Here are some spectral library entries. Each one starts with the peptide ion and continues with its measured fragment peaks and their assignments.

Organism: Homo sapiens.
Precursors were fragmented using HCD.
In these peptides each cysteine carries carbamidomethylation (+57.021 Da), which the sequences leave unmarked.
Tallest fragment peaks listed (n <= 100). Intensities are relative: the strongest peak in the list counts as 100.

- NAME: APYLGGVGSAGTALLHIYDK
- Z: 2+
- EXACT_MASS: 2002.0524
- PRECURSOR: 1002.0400
ProductMz	relative abundance %	Ion
1345.711	100	y13
332.161	73	b3
1558.826	69	y16
675.347	58	y5
425.205	55	y3
136.076	43	imm(Y)
630.363	40	a7
1130.625	39	y10
658.357	38	b7
169.098	37	b2
538.289	37	y4
445.246	36	b4
417.251	32	a4
261.124	31	internal PY
374.210	30	internal PYL
233.129	29	internal PY-CO
1201.659	28	y11
788.434	26	y6
1501.791	24	y15
141.103	22	a2
587.321	22	internal PYLGGV
836.464	21	y17^2+
966.511	21	y19^2+
559.285	20	b6
993.033	18	precursor-H2O^2+
901.513	18	y7
1671.893	18	y17
1288.678	18	y12
921.515	16
110.072	15	imm(H)
1199.610	15
972.553	14	y8
1444.792	13	y14
262.140	13	y2
733.397	13	b16^2+
147.113	13	y1
1289.702	13
1328.723	12	b15
314.151	12	b3-H2O
1073.594	12	y9
251.151	11	internal LH
873.446	11	b10
984.515	11
1021.546	11
531.293	11	a6
529.244	11	internal HIYD
928.988	11	b19^2+
502.269	10	b5
1412.709	10
129.103	10	y1-H2O
808.432	10
157.134	9	internal AL-CO
1134.630	9
1836.004	9
917.994	9	y18^2+
1465.789	9	b16
249.161	9	internal YL-CO
1578.876	9	b17
1672.920	9
1579.900	9
389.184	9
278.151	9
1055.559	9
779.910	8	y16^2+
1070.555	8
1445.776	8
784.413	8	b9-H2O
557.308	5	y10-NH3^2+
1540.805	5	y16-H2O
916.468	5
474.275	5	a5
1184.583	5
185.129	5	internal AL
364.236	5	internal LLH
460.256	5
304.166	5	a3
1215.643	5	b14
1327.705	5	y13-H2O
866.481	5
301.188	4
214.120	4	internal GGV
790.425	4
361.191	4
535.782	4
130.087	4	y1-NH3
1311.688	4
915.484	4
1313.662	4
175.120	4
715.373	4	b8
1817.975	4	y18-NH3
386.209	4
535.277	4
657.340	4	y5-H2O
499.291	4
216.099	4	internal GSA
1310.699	4	b15-H2O
664.377	4
566.374	4
277.155	4	internal YL
Confidence: near certain

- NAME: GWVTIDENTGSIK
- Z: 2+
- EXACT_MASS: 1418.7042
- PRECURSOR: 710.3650
ProductMz	relative abundance %	Ion
244.110	100	b2
1077.550	58	y10
863.417	42	y8
976.502	26	y9
216.115	26	a2
1176.619	18	y11
132.082	15
201.125	13	internal VT
426.216	12	b4-H2O
187.088	11
748.390	10	y7
343.179	10	b3
136.077	10
120.082	10
780.332	8
147.114	8	y1
444.227	7	b4
130.066	7
173.130	7	internal VT-CO
129.103	7	y1-H2O
155.083	6
619.345	6	y6
893.415	6
923.420	6
110.072	6
187.146	6	internal TI-CO
175.120	6
1075.588	6
159.093	6	imm(W)
101.072	6
404.254	6	y4
226.120	5
505.301	5	y5
268.168	5
246.125	4
215.140	4	internal TI
554.283	4
130.087	4	y1-NH3
922.919	4
1059.536	4	y10-H2O
260.199	4	y2
417.224	3
1019.578	3
274.120	3
273.121	3	internal NTG
537.247	3
860.500	3
1414.605	3
347.231	3	y3
1102.545	3
1343.568	3
1158.607	3	y11-H2O
197.130	2	internal TI-H2O
844.504	2
102.056	2	imm(E)
539.304	2	b5-H2O
811.423	2
183.114	2	internal VT-H2O
572.790	2
652.274	2
326.640	2
298.157	2
692.354	2
104.054	2
165.070	2
846.394	2	y8-NH3
288.205	2
740.384	2
586.214	2
845.406	2	y8-H2O
129.067	2
228.136	2
859.497	2
199.182	2
237.136	2
185.166	2
199.088	2
1087.544	2
579.808	2	y11-H2O^2+
789.337	2
171.114	2
296.199	2
302.718	2
730.376	2	y7-H2O
755.395	2
440.233	2
269.109	2
169.135	2
390.671	2
240.172	2
707.807	2
127.088	2
805.376	1
754.395	1
854.468	1
1065.522	1
200.141	1
992.488	1
688.369	1
157.134	1
Confidence: near certain

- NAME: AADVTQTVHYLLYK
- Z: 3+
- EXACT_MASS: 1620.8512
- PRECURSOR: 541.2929
ProductMz	relative abundance %	Ion
115.087	100	a2
143.082	79	b2
187.108	65	internal DV-CO
633.350	63	y10^2+
199.181	61	internal LL-CO
258.110	58	b3
310.177	51	y2
856.385	49
836.467	47	y6
239.114	46
740.396	46	y12^2+
1036.587	44	y8
244.166	43
839.360	36
147.113	35	y1
284.010	34
166.087	33
728.326	33
136.076	31	imm(Y)
230.115	31	a3
129.103	30	y1-H2O
120.081	30
843.574	27
574.319	26	y9-NH3^2+
699.411	26	y5
315.042	25
683.371	25
935.537	25	y7
302.114	24
215.103	23	internal DV
227.176	22	internal LL
505.253	22
130.087	21	y1-NH3
274.120	20
682.883	19	y11^2+
204.135	19
665.345	18
613.299	18
423.265	18	y3
313.152	17	internal TQT-H2O
1265.695	17	y10
969.475	16
490.819	15
1164.633	15	y9
912.449	15
249.161	15	internal YL-CO
624.842	14	y10-NH3^2+
778.432	14
624.343	14	y10-H2O^2+
352.199	14
466.230	13
319.162	13
496.996	13
536.344	13	y4
195.090	13
730.486	13
419.692	12
1170.622	12
614.324	12
198.129	11
682.351	11
843.433	11
311.176	11
130.066	11
277.156	10	internal YL
1057.533	10
331.162	10	internal TQT
838.377	10
329.182	10	internal VTQ
487.331	10
765.372	10
374.244	9
664.342	9
573.821	9	y9-H2O^2+
731.885	9	y12-NH3^2+
187.072	9	internal AD
582.824	9	y9^2+
1165.652	9
776.418	9
455.967	9
169.098	9
727.413	9
284.103	9
242.149	9
606.824	8
110.072	8	imm(H)
956.522	8
119.082	8
944.452	8
222.088	8
647.335	8
412.218	8
316.151	8	internal DVT
611.316	7
731.385	7	y12-H2O^2+
1120.571	6
226.155	5
167.093	5
518.798	5	y8^2+
418.738	5	y6^2+
Confidence: near certain

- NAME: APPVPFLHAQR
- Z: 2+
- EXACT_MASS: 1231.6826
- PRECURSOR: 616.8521
ProductMz	relative abundance %	Ion
868.484	100	y7
1064.605	68	y9
141.103	33	a2
266.152	32	b3
169.098	30	b2
337.225	16	a4
365.220	14	b4
294.183	13	internal PPV
169.135	13	internal PV-CO
175.120	10	y1
195.114	9	internal PP
967.554	9	y8
511.278	9	y4
173.130	9
624.365	8	y5
252.019	7
654.333	6
466.255	6
851.459	6	y7-NH3
771.432	6	y6
245.130	6	internal PF
217.135	5	internal PF-CO
374.218	5	y3
694.369	5	internal PFLHAQ
434.745	5	y7^2+
1032.408	5
208.977	5
581.331	5	y10^2+
753.408	4
712.390	4
248.141	4	b3-H2O
808.455	4
197.130	3	internal PV
480.132	2
566.313	2	internal PFLHA
567.299	2
110.072	2	imm(H)
126.056	2
268.168	2
625.360	2
201.125	2
1047.576	2	y9-NH3
495.269	2
141.093	1
167.119	1	internal PP-CO
358.216	1	internal PFL
351.088	1
987.987	1
461.028	1
620.362	1
985.579	1
766.625	1
451.246	1
385.326	1
494.244	1
308.047	1
223.145	1
Confidence: near certain